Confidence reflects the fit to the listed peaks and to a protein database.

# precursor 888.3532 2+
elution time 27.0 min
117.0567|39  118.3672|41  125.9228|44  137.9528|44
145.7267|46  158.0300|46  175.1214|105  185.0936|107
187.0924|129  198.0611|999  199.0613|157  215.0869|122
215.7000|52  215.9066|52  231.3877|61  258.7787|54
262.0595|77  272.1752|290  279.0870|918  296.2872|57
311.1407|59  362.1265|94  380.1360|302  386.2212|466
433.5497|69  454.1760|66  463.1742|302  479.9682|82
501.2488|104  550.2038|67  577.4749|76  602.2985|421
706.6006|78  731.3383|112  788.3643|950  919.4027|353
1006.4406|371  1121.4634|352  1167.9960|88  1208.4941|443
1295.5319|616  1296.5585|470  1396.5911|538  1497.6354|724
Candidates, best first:
1. MM(+15.99)TTSSDSMGETDNPR (fair)
2. M(+15.99)MTTSSDSMGETDNPR (speculative)
The site of the modification is ambiguous.
From protein: Proto-oncogene c-Rel (REL, Q04864) | Location: 498-513 | Organism: Homo sapiens
Peaks accounted for (best match): 788.3643 y(7), 279.0870 b(2), 1497.6354 y(14), 1295.5319 y(12), 1396.5911 y(13), 386.2212 y(3), 1208.4941 y(11), 602.2985 y(5), 1006.4406 y(9), 919.4027 y(8), 1121.4634 y(10), 463.1742 b(4)-H2O, 380.1360 b(3), 272.1752 y(2), 215.0869 b(2)-CH4SO, 731.3383 y(6), 175.1214 y(1), 501.2488 y(4), 362.1265 b(3)-H2O, 550.2038 b(5)-H2O

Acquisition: In terms of species, the sample is from Homo sapiens. The spectra were recorded with HCD fragmentation.